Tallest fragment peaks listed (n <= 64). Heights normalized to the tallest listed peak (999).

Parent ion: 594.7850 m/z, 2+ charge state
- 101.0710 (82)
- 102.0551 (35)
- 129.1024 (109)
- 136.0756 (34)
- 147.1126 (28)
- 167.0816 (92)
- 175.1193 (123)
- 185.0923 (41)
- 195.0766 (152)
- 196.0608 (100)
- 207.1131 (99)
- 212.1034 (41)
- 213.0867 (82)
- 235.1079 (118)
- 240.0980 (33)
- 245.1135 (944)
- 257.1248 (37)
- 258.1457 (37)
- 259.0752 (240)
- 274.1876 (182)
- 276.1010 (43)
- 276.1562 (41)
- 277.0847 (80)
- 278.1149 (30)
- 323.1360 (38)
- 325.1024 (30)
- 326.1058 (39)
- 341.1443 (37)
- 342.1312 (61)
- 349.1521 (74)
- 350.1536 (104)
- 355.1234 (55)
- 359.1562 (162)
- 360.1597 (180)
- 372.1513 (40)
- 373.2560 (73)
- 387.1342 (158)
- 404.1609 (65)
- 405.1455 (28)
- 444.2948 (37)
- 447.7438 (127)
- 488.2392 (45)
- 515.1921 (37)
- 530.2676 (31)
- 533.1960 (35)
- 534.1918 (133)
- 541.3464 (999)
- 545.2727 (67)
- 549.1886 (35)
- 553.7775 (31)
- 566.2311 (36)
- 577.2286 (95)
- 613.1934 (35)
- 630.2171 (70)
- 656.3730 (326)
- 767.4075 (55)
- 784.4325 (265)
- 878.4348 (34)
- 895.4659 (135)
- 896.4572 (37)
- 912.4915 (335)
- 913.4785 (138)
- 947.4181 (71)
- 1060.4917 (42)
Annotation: 175.1193 (y1 +R), 274.1876 (y2 +V), 373.2560 (y3 +V), 444.2948 (y4 +A), 541.3464 (y5 +P), 656.3730 (y6 +D), 784.4325 (y7 +Q), 912.4915 (y8 +Q), 530.2676 (y9²⁺ +M[Oxidation]), 277.0847 (b2 +EM[Oxidation]), 405.1455 (b3 +Q), 767.4075 (y7-NH3), 895.4659 (y8-NH3), 447.7438 (y8-H2O²⁺), 213.0867 (b2-CH4SO), 259.0752 (b2-H2O), 341.1443 (b3-CH4SO), 387.1342 (b3-H2O), 515.1921 (b4-H2O), 630.2171 (b5-H2O), 102.0551 (a1), 257.1248 (internal-QQ), 276.1010 (internal-M[Oxidation]Q), 372.1513 (internal-QQD), 404.1609 (internal-M[Oxidation]QQ), 101.0710 (Q immonium)
Interpretation: EM[Oxidation]QQDPAVVR, probable
PTMs: oxidation on M2
Elemental formula: C48H81N15O18S
Mass error: -4.2 ppm
Intensity explained: 52%
Bond coverage: 9 of 9
Order taken from the database: none

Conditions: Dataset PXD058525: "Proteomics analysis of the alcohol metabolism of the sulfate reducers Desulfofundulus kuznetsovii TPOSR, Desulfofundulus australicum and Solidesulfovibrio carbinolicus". The sample: organism: Desulfofundulus kuznetsovii; strain: TPOSR; material: cells; genotype: wild type; treatment: electron donor: butanol; dose: 5 mM; medium: sulfate basal medium with cobalt and vitamin B12; time: mid-exponential phase; setting: 55 °C. Enzymatic digestion was performed using trypsin. The measurements used Orbitrap Exploris 480 as the mass spectrometer and HCD for fragmentation.